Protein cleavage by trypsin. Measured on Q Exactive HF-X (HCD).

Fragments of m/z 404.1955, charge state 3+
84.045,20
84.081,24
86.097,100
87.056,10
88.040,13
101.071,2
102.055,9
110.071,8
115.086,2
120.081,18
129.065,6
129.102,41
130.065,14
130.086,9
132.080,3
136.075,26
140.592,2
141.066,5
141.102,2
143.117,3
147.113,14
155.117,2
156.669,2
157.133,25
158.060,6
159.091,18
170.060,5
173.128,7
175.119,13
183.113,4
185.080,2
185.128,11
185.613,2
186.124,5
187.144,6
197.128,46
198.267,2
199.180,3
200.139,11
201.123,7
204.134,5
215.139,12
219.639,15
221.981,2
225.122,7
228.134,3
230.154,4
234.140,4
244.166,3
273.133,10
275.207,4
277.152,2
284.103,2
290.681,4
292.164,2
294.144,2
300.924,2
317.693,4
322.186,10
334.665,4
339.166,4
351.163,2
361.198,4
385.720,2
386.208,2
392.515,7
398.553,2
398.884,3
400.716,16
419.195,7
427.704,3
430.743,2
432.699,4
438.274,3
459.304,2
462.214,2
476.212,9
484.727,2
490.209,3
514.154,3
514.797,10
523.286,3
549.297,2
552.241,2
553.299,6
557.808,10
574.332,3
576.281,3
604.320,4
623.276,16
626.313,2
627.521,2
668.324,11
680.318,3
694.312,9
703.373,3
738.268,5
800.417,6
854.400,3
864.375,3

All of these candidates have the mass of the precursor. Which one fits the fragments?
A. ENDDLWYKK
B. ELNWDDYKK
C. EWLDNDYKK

B. Matched b and y ions per candidate: 4 for A, 11 for B and 6 for C.

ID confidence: near certain, 99%
Ions assigned:
86.097  Imm-L/I
129.102  y1-H2O
136.075  Imm-Y
84.081  Imm-K-NH3
84.045  Imm-E-H2O
159.091  Imm-W
219.639  y3++
147.113  y1
88.040  Imm-D
215.139  a2
668.324  y5
87.056  Imm-N
476.212  y7-NH3++
102.055  a1
130.086  y1-NH3
225.122  b2-H2O
419.195  y6-NH3++
553.299  y4
334.665  y5++
275.207  y2
339.166  b3-H2O
438.274  y3
854.400  y6
427.704  y6++
277.152  y4++
484.727  y7++